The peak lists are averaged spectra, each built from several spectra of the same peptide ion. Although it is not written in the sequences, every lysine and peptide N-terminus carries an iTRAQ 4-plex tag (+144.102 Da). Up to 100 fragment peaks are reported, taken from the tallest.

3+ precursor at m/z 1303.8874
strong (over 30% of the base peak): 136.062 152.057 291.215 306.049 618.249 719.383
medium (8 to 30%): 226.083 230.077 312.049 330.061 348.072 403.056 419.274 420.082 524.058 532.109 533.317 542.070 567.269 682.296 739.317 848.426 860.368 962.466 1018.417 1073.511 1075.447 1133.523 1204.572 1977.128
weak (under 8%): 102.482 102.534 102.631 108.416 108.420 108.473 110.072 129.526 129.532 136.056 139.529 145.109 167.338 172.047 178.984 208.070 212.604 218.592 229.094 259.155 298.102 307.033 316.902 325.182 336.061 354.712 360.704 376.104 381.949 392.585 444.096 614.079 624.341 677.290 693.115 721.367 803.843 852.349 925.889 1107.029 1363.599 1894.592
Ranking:
* DQDDQKDDDNQNEADNQNEADNQNEGENQK, probability 0.90
Matched intensity: 31% | Order not fixed by the main ion series: D1-D4, Q5-D7, Q11-N12, E13-D21, N22-Q23, G26-E27
Marked peaks: {"y1+": 291.215, "y2+": 419.274, "y3+": 533.317, "y5+": 719.383, "y6+": 848.426, "y7+": 962.466, "y9+": 1204.572, "b4+": 618.249, "b7+": 1133.523, "b7++": 567.269, "b9++": 682.296, "b10++": 739.317, "b12++": 860.368, "intact tag": 145.109}

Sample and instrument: Sample from Plasmodium falciparum. MS/MS fragmentation: HCD.